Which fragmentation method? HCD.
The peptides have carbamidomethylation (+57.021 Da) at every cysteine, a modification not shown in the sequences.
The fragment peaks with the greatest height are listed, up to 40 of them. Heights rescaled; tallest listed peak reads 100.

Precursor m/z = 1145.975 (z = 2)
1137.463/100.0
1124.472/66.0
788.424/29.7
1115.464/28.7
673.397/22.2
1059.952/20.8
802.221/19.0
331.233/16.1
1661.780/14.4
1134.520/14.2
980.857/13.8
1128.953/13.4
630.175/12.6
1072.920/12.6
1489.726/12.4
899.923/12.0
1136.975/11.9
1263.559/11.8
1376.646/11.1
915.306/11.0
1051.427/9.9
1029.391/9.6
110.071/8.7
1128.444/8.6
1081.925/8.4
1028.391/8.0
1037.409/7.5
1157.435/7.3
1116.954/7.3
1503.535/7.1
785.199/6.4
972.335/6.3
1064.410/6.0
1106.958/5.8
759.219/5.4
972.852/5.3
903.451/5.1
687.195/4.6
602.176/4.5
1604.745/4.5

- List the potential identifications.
  #1 [Carbamyl]-ECCHGDLLECADDRADLAK | 99%

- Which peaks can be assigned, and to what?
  {"1137.463": "precursor-NH3 2+", "788.424": "y7", "673.397": "y6", "1059.952": "y18 2+", "802.221": "b6", "331.233": "y3", "1661.780": "y15", "1134.520": "y10", "980.857": "b16 2+", "630.175": "b4", "1072.920": "b18 2+", "1489.726": "y13", "899.923": "y16 2+", "1136.975": "precursor-H2O 2+", "1263.559": "y11", "1376.646": "y12", "915.306": "b7", "1029.391": "b8 isotope", "110.071": "immonium H", "1028.391": "b8", "1037.409": "b17 2+", "1157.435": "b9", "1503.535": "b12", "1064.410": "b18-NH3 2+", "903.451": "y8", "687.195": "b5", "602.176": "a4", "1604.745": "y14"}

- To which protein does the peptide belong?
  Albumin (ALB, P02768), residues 268 to 286.

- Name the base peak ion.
  m/z 1137.463 is identified as precursor-NH3 2+, representing the whole peptide after loss of ammonia.

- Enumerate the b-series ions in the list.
  b4, b5, b6, b7, b8, b9, b12, b16, b17 and b18.

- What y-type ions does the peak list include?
  y3, y6, y7, y8, y10, y11, y12, y13, y14, y15, y16 and y18.